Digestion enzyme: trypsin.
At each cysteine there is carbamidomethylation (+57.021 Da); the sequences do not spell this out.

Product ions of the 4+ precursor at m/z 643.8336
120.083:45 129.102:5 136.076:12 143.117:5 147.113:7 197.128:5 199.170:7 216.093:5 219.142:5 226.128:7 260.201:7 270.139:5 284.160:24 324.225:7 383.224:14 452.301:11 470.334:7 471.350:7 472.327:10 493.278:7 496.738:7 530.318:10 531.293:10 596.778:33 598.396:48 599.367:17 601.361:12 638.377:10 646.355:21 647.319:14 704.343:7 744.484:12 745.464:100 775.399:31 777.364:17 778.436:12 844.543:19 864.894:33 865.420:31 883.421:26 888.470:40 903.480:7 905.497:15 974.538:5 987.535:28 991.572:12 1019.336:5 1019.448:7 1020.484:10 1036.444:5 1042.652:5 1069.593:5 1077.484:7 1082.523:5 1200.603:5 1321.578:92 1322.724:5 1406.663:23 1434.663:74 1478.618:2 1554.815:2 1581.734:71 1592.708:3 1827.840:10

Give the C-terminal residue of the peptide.
K = lysine.

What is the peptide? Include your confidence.
  RPQTVEGDHGDEIFFVFGAPLLK 99%

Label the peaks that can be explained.
y7 = 745.464, b12 = 1321.578, b13 = 1434.663, b14 = 1581.734, y6 = 598.396, imm F = 120.083, b11^2+ = 596.778, b15^2+ = 864.894, b8-H2O = 865.420, b8 = 883.421, a13 = 1406.663, y8 = 844.543, b9 = 1020.484, b16 = 1827.840, y1 = 147.113, y2 = 260.201, y4 = 470.334, y1-H2O = 129.102